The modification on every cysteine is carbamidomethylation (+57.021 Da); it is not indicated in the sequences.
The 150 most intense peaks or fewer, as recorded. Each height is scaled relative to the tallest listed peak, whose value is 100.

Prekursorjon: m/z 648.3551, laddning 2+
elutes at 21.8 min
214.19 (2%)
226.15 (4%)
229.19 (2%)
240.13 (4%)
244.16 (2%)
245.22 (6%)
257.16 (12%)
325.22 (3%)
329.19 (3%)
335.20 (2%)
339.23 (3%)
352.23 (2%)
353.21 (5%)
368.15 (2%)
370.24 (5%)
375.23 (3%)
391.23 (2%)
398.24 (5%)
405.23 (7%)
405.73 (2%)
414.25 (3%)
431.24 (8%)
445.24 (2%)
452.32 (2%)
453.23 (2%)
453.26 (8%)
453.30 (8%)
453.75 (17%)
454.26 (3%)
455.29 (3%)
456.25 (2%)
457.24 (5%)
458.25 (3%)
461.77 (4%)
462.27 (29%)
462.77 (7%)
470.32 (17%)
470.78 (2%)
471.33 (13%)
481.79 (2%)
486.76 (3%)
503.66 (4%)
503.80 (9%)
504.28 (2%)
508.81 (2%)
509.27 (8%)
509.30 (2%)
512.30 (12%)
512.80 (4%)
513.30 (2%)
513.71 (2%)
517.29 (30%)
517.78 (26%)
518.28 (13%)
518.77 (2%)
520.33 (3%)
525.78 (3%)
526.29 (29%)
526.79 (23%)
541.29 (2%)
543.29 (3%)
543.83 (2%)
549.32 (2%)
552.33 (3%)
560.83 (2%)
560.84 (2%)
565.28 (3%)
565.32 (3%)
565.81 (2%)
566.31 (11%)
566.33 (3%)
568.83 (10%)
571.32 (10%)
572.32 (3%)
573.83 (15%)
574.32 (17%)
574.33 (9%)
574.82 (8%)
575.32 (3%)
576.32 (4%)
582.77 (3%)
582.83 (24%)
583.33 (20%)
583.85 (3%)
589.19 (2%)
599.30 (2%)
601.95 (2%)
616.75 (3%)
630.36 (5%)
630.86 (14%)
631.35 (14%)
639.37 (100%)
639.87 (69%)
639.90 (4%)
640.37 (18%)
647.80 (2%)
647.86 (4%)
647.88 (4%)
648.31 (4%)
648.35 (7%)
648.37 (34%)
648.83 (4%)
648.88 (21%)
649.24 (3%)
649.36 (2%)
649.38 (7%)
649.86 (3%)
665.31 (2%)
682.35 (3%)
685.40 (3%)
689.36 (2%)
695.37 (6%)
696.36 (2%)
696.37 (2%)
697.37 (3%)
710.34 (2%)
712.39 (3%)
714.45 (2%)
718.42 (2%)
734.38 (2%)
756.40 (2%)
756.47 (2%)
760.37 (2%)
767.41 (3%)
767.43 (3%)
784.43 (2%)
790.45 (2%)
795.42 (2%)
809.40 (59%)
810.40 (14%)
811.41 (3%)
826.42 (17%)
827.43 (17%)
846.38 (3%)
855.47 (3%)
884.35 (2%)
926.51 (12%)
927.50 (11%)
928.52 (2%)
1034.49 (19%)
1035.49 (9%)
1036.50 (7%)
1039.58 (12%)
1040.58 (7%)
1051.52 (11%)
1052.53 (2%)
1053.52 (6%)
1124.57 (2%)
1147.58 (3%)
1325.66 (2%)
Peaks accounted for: y2 +LL = 245.22, y4 +PQ = 470.32, y8 = 926.51, y9 +I = 1039.58, b2 +QQ = 257.16, b3 +I = 370.24, b5 +GR = 583.33, b6 +E = 712.39, b7 +N = 826.42, b8++ +P = 462.27, b9 +Q = 1051.52, b9++ = 526.29, b10++ +L = 582.83, y4-H2O = 452.32, b2-NH3 = 240.13, b3-H2O = 352.23, b3-NH3 = 353.21, b5-H2O = 565.28, b7-NH3 = 809.40, b9-NH3 = 1034.49, b9-H2O++ = 517.29, b10-NH3 = 1147.58, a2 = 229.19, b5-NH3 or y5-H2O = 566.31, prec-H2O++ = 639.37, b7-NH3 isotope = 810.40, b9-NH3 isotope = 1035.49, y9 isotope = 1040.58, b9 isotope = 1052.53
Proposed peptides:
  QQIGRENPQLL (near certain)
PTMs: none
Chemical formula: C55H94N18O18
Calculated mass: 1294.6993 Da
Matched intensity: 40%
Cleavages seen: 8 of 10
From protein: UV excision repair protein RAD23 homolog B (RAD23B, P54727)
Organism: Homo sapiens
Order not fixed by the main ion series: G4-R5

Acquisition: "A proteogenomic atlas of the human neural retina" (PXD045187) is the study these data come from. Source organism: Homo sapiens. Retina homogenised, reduced/alkylated, in-solution digestion with trypsin, chymotrypsin or LysC+AspN; Evosep One C18 (30 samples/day), timsTOF Pro 2, positive mode dda-PASEF. Recorded for this sample: material: neural retina; clinical group: healthy (no visual impairment). The digesting enzyme was chymotrypsin. The instrument used was timsTOF Pro 2. The fragment scans are low resolution (about ±0.5 m/z).